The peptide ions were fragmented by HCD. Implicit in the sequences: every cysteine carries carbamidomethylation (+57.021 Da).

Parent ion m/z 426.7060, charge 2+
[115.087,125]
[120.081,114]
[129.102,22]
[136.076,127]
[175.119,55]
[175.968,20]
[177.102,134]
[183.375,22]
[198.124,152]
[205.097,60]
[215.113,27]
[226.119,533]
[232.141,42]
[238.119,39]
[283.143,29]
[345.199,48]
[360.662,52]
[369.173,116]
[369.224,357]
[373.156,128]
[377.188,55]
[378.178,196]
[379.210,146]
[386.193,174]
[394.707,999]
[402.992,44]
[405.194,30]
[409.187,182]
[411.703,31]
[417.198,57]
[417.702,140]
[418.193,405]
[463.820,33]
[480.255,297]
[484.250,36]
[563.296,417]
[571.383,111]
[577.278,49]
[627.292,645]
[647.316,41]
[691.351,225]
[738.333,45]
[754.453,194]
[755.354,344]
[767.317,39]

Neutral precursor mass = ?
851.397 Da; that is (m/z − 1.00728) times 2.

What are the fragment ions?
y1 +R at 175.119 | y2 +G at 232.141 | y3 +F at 379.210 | y4 +T at 480.255 | y5 +M[Oxidation] at 627.292 | y6 +Q at 755.354 | y6++ at 378.178 | b2 +PQ at 226.119 | b3 +M[Oxidation] at 373.156 | y2-NH3 at 215.113 | y5-CH4SO at 563.296 | y6-CH4SO at 691.351 | y6-NH3 at 738.333 | y6-H2O++ at 369.173 | a2 at 198.124 | precursor-CH4SO++ at 394.707 | precursor-H2O++ at 417.702 | precursor-NH3++ at 418.193 | int(FG-CO) at 177.102 | int(FG) at 205.097 | immonium F at 120.081

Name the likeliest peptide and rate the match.
PQM[Oxidation]TFGR (99%)

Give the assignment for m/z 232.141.
m/z: 232.141 | Ion: y2 | Description: the last 2 residues (GR), charge 1+